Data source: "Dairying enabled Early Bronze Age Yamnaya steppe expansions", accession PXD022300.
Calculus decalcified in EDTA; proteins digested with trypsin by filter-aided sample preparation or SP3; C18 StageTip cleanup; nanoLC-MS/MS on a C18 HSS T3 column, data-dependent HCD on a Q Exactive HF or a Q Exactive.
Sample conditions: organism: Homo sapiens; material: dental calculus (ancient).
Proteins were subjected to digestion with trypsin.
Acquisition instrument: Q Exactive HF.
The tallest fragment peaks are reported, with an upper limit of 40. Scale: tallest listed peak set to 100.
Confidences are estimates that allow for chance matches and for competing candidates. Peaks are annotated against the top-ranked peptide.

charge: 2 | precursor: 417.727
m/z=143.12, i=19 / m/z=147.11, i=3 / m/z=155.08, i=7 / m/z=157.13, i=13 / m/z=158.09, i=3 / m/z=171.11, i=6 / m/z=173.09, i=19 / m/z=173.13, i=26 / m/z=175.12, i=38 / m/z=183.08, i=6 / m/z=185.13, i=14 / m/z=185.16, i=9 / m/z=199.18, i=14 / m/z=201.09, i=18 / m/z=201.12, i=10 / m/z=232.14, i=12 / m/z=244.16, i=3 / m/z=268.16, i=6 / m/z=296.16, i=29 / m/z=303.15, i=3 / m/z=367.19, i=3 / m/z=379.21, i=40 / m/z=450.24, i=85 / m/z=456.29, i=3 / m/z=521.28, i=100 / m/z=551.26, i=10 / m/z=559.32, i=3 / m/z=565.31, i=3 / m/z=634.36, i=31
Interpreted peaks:
mz,ion
175.12,y1+
232.14,y2+
379.21,y3+
450.24,y4+
521.28,y5+
634.36,y6+
201.09,b2+
158.09,y1-NH3+
183.08,b2-H2O+
296.16,b3-H2O+
367.19,b4-H2O+
173.09,a2+
157.13,internal AL-CO
185.13,internal AL
Sequence: EALAAFGR [very strong, 99%]
Modified residues: none | Molecular formula: C37H59N11O11 | Intensity explained: 77% | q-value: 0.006 | Observed mass: 833.439 Da